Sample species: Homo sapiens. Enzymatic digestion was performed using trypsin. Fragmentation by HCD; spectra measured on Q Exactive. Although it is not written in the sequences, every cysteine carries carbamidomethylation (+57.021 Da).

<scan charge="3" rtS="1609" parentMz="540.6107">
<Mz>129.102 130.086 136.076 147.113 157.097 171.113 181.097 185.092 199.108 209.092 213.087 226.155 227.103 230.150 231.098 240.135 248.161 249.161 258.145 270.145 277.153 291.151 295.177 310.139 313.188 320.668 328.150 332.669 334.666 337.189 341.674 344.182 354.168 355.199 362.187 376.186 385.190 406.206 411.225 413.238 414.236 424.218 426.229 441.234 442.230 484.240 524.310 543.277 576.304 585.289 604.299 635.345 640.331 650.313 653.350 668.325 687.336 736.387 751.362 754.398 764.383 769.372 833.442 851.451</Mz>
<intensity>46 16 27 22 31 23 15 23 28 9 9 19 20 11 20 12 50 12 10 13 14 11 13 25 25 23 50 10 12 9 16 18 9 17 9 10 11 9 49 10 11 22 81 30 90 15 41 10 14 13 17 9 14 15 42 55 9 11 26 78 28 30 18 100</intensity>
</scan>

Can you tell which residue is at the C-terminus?
K (lysine).

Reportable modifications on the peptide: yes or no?
No, none to report.

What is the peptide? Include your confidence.
  SPKEPETPTELYTK | 98%

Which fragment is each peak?
129.102 → y1-H2O
130.086 → y1-NH3
136.076 → Imm-Y
147.113 → y1
157.097 → b3^2
171.113 → int TP-CO
181.097 → int TP-H2O
185.092 → b2
199.108 → int TP
209.092 → int EP-H2O
213.087 → int ET-H2O
226.155 → int PK
227.103 → int EP
230.150 → y2-H2O
231.098 → int ET
240.135 → int KE-H2O
248.161 → y2
249.161 → int LY-CO
258.145 → int KE
270.145 → b5^2
277.153 → int LY
295.177 → b3-H2O
310.139 → int PET-H2O
313.188 → b3
328.150 → int PET
334.666 → b6^2
337.189 → int PKE-H2O
344.182 → int TEL
355.199 → int PKE
376.186 → b7-H2O^2
385.190 → b7^2
411.225 → y3
414.236 → a4
424.218 → b4-H2O
426.229 → y7^2
441.234 → int PTEL
442.230 → b4
484.240 → b9^2
524.310 → y4
604.299 → int PTELY
635.345 → y5-H2O
640.331 → a6
650.313 → b6-H2O
653.350 → y5
668.325 → b6
736.387 → y6-H2O
751.362 → b7-H2O
754.398 → y6
769.372 → b7
833.442 → y7-H2O
851.451 → y7

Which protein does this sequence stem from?
Filensin (BFSP1, Q12934), residues 454 to 467.

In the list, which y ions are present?
y1, y2, y3, y4, y5, y6 and y7.

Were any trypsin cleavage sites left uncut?
Missed cleavage count: 1; located after K3.

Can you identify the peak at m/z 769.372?
The m/z 769.372 peak is b7, meaning the first 7 residues (SPKEPET), charge 1+.